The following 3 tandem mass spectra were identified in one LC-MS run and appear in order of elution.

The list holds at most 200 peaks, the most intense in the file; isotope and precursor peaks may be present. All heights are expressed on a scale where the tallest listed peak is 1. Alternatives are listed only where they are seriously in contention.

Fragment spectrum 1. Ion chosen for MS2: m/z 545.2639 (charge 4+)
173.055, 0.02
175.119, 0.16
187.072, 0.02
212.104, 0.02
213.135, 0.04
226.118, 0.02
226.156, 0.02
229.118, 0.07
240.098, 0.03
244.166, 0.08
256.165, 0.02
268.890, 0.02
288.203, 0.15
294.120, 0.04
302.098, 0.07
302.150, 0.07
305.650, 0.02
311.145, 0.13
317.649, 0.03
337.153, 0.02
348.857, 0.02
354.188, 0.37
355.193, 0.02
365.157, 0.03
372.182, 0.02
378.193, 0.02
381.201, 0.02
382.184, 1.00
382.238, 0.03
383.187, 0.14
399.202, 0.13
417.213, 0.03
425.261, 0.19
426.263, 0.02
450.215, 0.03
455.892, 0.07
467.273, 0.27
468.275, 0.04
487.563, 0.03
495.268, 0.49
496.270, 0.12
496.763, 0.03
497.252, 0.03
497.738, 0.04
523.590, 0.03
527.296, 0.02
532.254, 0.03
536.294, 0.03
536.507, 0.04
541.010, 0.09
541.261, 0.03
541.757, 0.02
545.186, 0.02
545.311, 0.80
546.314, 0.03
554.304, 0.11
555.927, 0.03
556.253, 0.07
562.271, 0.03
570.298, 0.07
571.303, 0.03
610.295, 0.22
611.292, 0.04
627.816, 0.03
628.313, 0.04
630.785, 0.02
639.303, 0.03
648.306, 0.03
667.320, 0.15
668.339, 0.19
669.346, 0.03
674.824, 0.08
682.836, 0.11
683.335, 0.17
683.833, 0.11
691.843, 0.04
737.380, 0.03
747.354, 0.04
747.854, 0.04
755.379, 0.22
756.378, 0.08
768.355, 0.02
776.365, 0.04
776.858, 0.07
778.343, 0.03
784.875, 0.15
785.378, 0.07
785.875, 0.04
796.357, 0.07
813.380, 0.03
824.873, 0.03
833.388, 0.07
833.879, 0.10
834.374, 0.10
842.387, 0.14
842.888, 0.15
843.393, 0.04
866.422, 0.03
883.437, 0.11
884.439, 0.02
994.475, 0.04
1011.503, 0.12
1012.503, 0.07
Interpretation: RDGALN(-17.03)GEQDKQQSNEHLR
Assignment confidence: probable, 85%
Monoisotopic mass: 2177.0210 Da
Precursor error: +2.5 ppm
Bonds covered: 14 of 18
Fragment ions: 382.18 -> b4-H2O, 495.27 -> b5-H2O, 755.38 -> y6, 610.30 -> b6, 668.34 -> y5, 425.26 -> y3, 683.34 -> y11-NH3++, 175.12 -> y1, 784.88 -> y13++, 667.32 -> b7, 288.20 -> y2, 383.19 -> b4-H2O isotope, 311.15 -> b3-H2O, 1011.50 -> y8, 496.27 -> b5-H2O isotope, 883.44 -> y7, 682.84 -> y11-H2O++, 683.83 -> y11-NH3++ isotope, 554.30 -> y4, 541.01 -> precursor-NH3++++, 756.38 -> y6 isotope, 796.36 -> b8, 1012.50 -> y8 isotope, 785.38 -> y13++ isotope, 570.30 -> y9++, 833.39 -> y14++, 747.35 -> y12-H2O++, 776.37 -> y13-NH3++, 691.84 -> y11++, 747.85 -> y12-H2O++ isotope, 628.31 -> y10++ isotope, 994.48 -> y8-NH3, 213.14 -> y3++, 785.88 -> y13++ 2nd isotope, 497.74 -> y8-NH3++, 536.29 -> y4-H2O, 648.31 -> b12++, 497.25 -> y8-H2O++, 541.26 -> precursor-NH3++++ isotope, 866.42 -> y7-NH3, 627.82 -> y10++, 639.30 -> b12-H2O++, 824.87 -> y14-NH3++, 778.34 -> b8-H2O, 737.38 -> y6-H2O, 555.93 -> y14+++, 523.59 -> y13+++, 669.35 -> y5 isotope, 378.19 -> y6++, 884.44 -> y7 isotope, 305.65 -> b6++, 187.07 -> internal GE, 173.06 -> internal DG, 426.26 -> y3 isotope

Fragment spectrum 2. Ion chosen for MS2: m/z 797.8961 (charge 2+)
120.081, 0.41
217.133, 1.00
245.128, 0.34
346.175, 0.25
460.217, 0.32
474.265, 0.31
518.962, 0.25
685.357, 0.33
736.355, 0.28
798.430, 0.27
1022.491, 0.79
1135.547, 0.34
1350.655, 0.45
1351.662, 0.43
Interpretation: PFTNLNTAFDVAER
Assignment confidence: probable, 90%
Monoisotopic mass: 1593.7787 Da
Precursor error: -0.7 ppm
Bonds covered: 6 of 13
Specificity: one end was not made by the enzyme
Fragment ions: 217.13 -> a2, 1022.49 -> y9, 1350.66 -> y12, 1351.66 -> y12 isotope, 120.08 -> immonium F, 245.13 -> b2, 460.22 -> b4, 474.27 -> y4, 736.36 -> y6, 346.18 -> b3

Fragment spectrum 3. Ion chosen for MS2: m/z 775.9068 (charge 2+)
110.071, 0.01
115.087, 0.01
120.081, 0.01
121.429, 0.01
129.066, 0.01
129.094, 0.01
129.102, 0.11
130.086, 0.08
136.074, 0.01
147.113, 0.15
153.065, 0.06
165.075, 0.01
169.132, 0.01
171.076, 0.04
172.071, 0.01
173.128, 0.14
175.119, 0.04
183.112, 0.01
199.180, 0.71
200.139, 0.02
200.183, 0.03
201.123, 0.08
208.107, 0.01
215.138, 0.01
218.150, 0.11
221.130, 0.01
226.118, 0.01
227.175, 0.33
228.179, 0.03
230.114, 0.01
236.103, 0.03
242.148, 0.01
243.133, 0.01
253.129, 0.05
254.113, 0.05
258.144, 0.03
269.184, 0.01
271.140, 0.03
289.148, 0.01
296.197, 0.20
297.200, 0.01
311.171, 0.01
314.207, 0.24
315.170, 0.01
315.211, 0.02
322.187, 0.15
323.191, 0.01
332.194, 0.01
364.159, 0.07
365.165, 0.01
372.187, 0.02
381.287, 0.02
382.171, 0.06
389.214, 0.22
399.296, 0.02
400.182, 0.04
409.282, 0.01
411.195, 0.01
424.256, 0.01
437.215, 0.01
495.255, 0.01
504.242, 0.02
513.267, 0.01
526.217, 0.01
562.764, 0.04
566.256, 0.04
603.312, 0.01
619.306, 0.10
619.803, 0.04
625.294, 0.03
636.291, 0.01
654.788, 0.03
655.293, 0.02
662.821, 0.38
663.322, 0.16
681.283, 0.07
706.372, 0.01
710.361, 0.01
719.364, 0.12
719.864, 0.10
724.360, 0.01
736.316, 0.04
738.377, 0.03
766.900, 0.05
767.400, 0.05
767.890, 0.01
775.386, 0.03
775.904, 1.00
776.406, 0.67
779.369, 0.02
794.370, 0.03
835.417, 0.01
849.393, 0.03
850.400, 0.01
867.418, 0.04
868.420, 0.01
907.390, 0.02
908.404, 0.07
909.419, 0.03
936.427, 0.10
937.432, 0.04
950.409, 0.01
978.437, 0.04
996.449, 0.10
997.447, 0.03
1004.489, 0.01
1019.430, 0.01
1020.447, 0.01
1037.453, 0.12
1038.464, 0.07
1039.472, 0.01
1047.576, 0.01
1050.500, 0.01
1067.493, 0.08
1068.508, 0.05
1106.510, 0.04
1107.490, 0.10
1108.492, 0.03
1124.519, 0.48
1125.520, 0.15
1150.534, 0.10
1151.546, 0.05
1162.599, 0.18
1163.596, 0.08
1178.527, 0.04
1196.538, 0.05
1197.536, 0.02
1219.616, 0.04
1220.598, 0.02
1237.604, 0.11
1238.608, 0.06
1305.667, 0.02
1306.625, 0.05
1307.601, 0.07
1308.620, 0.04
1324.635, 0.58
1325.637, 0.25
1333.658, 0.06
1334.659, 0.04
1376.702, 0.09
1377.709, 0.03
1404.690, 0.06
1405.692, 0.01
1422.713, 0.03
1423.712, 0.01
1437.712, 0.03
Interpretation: LISIGAEEIVDGNAK + a sodium ion in place of a proton (+21.982 Da) (site open)
Assignment confidence: probable, 90%
Fragment ions: 775.90 -> precursor++, 199.18 -> a2, 776.41 -> precursor++ isotope, 1324.64 -> y13, 1124.52 -> y11, 662.82 -> y13++, 227.18 -> b2, 1325.64 -> y13 isotope, 314.21 -> b3, 389.21 -> y4, 296.20 -> b3-H2O, 1162.60 -> b11, 663.32 -> y13++ isotope, 1125.52 -> y11 isotope, 147.11 -> y1, 719.36 -> y14++, 1237.60 -> y12, 218.15 -> y2, 129.10 -> y1-H2O, 719.86 -> y14++ isotope, 619.31 -> y12++, 1107.49 -> y11-NH3, 1376.70 -> a14, 1163.60 -> b11 isotope, 1067.49 -> y10, 201.12 -> y2-NH3, 130.09 -> y1-NH3, 1307.60 -> y13-NH3, 1333.66 -> b13, 1404.69 -> b14, 1238.61 -> y12 isotope, 767.40 -> precursor-H2O++ isotope, 1306.63 -> y13-H2O, 766.90 -> precursor-H2O++, 1334.66 -> b13 isotope, 1106.51 -> y11-H2O, 867.42 -> y8, 1219.62 -> b12, 619.80 -> y12++ isotope, 562.76 -> y11++, 200.18 -> a2 isotope, 1108.49 -> y11-NH3 isotope, 258.14 -> internal SIG, 1377.71 -> a14 isotope, 1437.71 -> y14, 228.18 -> b2 isotope, 315.21 -> b3 isotope, 504.24 -> y5, 200.14 -> y2-H2O, 1305.67 -> a13, 372.19 -> y4-NH3, 835.42 -> b8, 868.42 -> y8 isotope, 710.36 -> y14-H2O++, 129.07 -> internal GA, 1047.58 -> b10, 297.20 -> b3-H2O isotope, 332.19 -> y3, 603.31 -> y6, 1405.69 -> b14 isotope, 242.15 -> internal IGA, 409.28 -> b4-H2O, 172.07 -> internal GN, 315.17 -> y3-NH3

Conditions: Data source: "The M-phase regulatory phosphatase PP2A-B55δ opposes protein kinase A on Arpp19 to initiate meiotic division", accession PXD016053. Source organism: Xenopus laevis. enzyme=trypsin. The instrument was Q Exactive Plus.